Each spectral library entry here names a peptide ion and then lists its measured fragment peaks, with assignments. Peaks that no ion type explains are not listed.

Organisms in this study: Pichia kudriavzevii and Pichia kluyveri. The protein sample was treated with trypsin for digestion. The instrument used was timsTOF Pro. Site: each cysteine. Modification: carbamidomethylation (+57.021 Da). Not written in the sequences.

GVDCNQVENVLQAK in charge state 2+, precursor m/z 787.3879
• 218.151; 3 <y2>
• 272.124; 4 <b3>
• 276.065; 6 <int. DC>
• 329.184; 6 <y3-NH3>
• 346.208; 19 <y3>
• 390.111; 3 <int. DCN>
• 403.140; 4 <int. CNQ>
• 404.158; 3 <a4>
• 432.157; 7 <b4>
• 459.293; 45 <y4>
• 518.166; 16 <int. DCNQ>
• 528.188; 3 <b5-H2O>
• 529.172; 5 <b5-NH3>
• 546.200; 14 <b5>
• 558.362; 16 <y5>
• 651.828; 13 <y11^2>
• 657.230; 26 <b6-NH3>
• 672.406; 43 <y6>
• 674.258; 25 <b6>
• 700.830; 7 <y12-NH3^2>
• 709.341; 22 <y12^2>
• 745.335; 3 <a7>
• 756.299; 18 <b7-NH3>
• 773.324; 21 <b7>
• 778.381; 13 <parent-H2O^2>
• 778.882; 24 <parent-NH3^2>
• 783.439; 6 <y7-H2O>
• 801.448; 100 <y7>
• 885.339; 4 <b8-NH3>
• 900.517; 75 <y8>
• 902.366; 8 <b8>
• 999.385; 3 <b9-NH3>
• 1010.558; 3 <y9-H2O>
• 1011.553; 7 <y9-NH3>
• 1016.409; 4 <b9>
• 1028.575; 28 <y9>
• 1098.453; 11 <b10-NH3>
• 1115.481; 10 <b10>
• 1142.620; 19 <y10>
• 1211.546; 3 <b11-NH3>
• 1228.566; 5 <b11>
Confidence: 99%